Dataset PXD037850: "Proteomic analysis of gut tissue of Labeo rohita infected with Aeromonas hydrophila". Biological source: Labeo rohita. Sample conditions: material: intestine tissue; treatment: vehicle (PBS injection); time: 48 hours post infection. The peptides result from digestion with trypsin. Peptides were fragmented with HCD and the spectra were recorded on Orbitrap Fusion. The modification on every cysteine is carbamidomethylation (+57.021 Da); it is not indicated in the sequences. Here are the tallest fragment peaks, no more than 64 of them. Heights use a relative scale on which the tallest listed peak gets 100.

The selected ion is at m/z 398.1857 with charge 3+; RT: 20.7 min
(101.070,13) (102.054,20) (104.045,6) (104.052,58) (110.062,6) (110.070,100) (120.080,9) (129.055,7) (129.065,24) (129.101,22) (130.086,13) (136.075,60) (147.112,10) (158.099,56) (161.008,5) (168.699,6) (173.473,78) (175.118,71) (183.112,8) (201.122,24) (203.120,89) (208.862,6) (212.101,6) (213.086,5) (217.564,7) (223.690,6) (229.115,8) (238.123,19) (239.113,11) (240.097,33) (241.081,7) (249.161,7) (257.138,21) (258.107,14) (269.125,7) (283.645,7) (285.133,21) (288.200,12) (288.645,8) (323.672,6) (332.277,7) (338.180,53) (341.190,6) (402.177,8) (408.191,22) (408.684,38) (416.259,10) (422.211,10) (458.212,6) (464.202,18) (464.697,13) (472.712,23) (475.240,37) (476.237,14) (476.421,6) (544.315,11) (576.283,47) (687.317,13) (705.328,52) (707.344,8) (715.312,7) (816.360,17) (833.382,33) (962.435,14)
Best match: MVEQETHYR (99%)
Modifications: none
Molecular formula: C50H77N15O17S
Matched intensity: 65%
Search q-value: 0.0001
Neutral mass: 1191.535 Da
Residues whose order the peaks leave open: M1-V2
Labelled peaks:
(101.070,13)[imm Q] (102.054,20)[imm E] (104.045,6)[n/a] (104.052,58)[imm M] (110.062,6)[n/a] (110.070,100)[imm H] (120.080,9)[n/a] (129.055,7)[n/a] (129.065,24)[n/a] (129.101,22)[n/a] (130.086,13)[n/a] (136.075,60)[imm Y] (147.112,10)[n/a] (158.099,56)[n/a] (161.008,5)[n/a] (168.699,6)[n/a] (173.473,78)[n/a] (175.118,71)[y1] (183.112,8)[n/a] (201.122,24)[int(VE-CO)] (203.120,89)[a2] (208.862,6)[n/a] (212.101,6)[n/a] (213.086,5)[n/a] (217.564,7)[n/a] (223.690,6)[n/a] (229.115,8)[int(VE)] (238.123,19)[y3++] (239.113,11)[int(TH)] (240.097,33)[int(EQ-H2O)] (241.081,7)[n/a] (249.161,7)[n/a] (257.138,21)[n/a] (258.107,14)[int(EQ)] (269.125,7)[n/a] (283.645,7)[n/a] (285.133,21)[n/a] (288.200,12)[n/a] (288.645,8)[y4++] (323.672,6)[n/a] (332.277,7)[n/a] (338.180,53)[y2] (341.190,6)[n/a] (402.177,8)[int(THY)] (408.191,22)[y6-H2O++] (408.684,38)[y6-NH3++] (416.259,10)[n/a] (422.211,10)[n/a] (458.212,6)[y3-NH3] (464.202,18)[n/a] (464.697,13)[n/a] (472.712,23)[y7-H2O++] (475.240,37)[y3] (476.237,14)[n/a] (476.421,6)[n/a] (544.315,11)[n/a] (576.283,47)[y4] (687.317,13)[y5-H2O] (705.328,52)[y5] (707.344,8)[n/a] (715.312,7)[n/a] (816.360,17)[y6-NH3] (833.382,33)[y6] (962.435,14)[y7]